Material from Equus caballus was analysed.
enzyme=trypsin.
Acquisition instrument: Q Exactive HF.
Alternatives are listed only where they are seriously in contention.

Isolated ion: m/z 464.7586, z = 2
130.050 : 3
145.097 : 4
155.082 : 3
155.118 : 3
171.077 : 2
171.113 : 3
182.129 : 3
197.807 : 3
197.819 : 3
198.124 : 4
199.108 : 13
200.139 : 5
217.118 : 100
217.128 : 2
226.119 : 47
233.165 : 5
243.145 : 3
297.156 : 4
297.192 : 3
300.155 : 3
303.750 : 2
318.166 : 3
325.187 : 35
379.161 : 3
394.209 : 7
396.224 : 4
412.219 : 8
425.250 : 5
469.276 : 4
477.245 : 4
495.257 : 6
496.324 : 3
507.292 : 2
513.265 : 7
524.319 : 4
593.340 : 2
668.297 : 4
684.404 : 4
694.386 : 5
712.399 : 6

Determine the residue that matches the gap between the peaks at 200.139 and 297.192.
A gap of 97.053 fits proline (P), residue mass 97.053.

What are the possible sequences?
KAPQVSTPT
Confidence: firm, 99%

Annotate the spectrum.
b2-H2O = 182.129, int. PQ-CO = 198.124, y2-H2O = 199.108, b2 = 200.139, y2 = 217.118, int. PQ = 226.119, int. APQ = 297.156, b3 = 297.192, y3-H2O = 300.155, y3 = 318.166, int. PQV = 325.187, b8-H2O++ = 396.224, int. PQVS = 412.219, b4 = 425.250, a5 = 496.324, b5-NH3 = 507.292, int. PQVST = 513.265, b5 = 524.319, b6-H2O = 593.340, a7 = 684.404, b7-H2O = 694.386, b7 = 712.399

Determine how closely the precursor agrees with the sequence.
Calculation gives m/z 464.7585, hence an error of +0.1 ppm.

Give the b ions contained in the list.
b2, b3, b4, b5 and b7.